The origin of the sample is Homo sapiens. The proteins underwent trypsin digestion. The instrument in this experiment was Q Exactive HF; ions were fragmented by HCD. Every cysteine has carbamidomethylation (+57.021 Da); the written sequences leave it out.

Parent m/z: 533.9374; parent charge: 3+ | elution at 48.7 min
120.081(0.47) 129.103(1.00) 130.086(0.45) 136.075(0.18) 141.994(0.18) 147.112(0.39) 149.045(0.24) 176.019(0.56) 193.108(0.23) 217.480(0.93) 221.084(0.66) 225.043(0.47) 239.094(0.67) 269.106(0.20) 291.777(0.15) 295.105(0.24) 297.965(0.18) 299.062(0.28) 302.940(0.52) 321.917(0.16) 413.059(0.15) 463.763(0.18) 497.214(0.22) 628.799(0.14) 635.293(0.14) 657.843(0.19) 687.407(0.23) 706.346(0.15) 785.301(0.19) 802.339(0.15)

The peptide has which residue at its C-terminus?
It is lysine (K).

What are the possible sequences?
HMEVCQKLQDALK 99%

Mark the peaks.
129.103 y1-H2O | 130.086 y1-NH3 | 147.112 y1 | 269.106 b2 | 463.763 y8-NH3++ | 497.214 b4 | 635.293 b10++ | 657.843 y11-NH3++ | 687.407 y6 | 785.301 b6

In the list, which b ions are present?
b2, b4, b6 and b10.

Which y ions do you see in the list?
y1 and y6.